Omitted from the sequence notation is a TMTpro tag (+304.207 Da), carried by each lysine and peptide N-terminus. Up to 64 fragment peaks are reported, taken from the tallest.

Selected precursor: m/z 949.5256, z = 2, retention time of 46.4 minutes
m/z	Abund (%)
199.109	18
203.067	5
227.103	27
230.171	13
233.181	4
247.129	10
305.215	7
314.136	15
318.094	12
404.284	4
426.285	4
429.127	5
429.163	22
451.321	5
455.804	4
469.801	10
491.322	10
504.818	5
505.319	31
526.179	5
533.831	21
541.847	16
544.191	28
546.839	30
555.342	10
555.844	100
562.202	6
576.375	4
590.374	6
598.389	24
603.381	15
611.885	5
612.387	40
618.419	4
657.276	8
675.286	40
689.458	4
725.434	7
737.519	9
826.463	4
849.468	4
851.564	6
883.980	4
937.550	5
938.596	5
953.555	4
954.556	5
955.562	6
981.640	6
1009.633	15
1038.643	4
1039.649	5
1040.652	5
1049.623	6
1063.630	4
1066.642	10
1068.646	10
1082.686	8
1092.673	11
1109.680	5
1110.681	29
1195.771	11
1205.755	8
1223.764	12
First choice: KNSATIPESDDL
ID confidence: confident, 99%
Mods: only the fixed ones
Precursor mass error: +4.0 ppm
Bonds covered: 9 of 11
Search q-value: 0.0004
Protein: Histidine ammonia-lyase (Hal, P35492)
Species: Mus musculus
Precursor neutral mass: 1897.037 Da
Order taken from the database: P7-E8, S9-D10
Ions assigned:
- 247.129: y2
- 305.215: cleaved tag
- 314.136: internal PES
- 318.094: internal SDD
- 429.163: internal PESD
- 544.191: internal PESDD
- 603.381: b6-18(2+)
- 612.387: b6(2+)
- 657.276: y6-18
- 675.286: y6
- 725.434: b8(2+)
- 737.519: b1
- 826.463: b10(2+)
- 851.564: b2
- 883.980: b11(2+)
- 938.596: b3
- 981.640: a4
- 1009.633: b4
- 1082.686: a5
- 1092.673: b5-18
- 1110.681: b5
- 1195.771: a6
- 1205.755: b6-18
- 1223.764: b6

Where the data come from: The sample analysed here came from Mus musculus. Sample conditions: run type: fraction series; material: liver; fraction: 31. Proteolysis: trypsin. The instrument in this experiment was Orbitrap Exploris 480; ions were fragmented by HCD.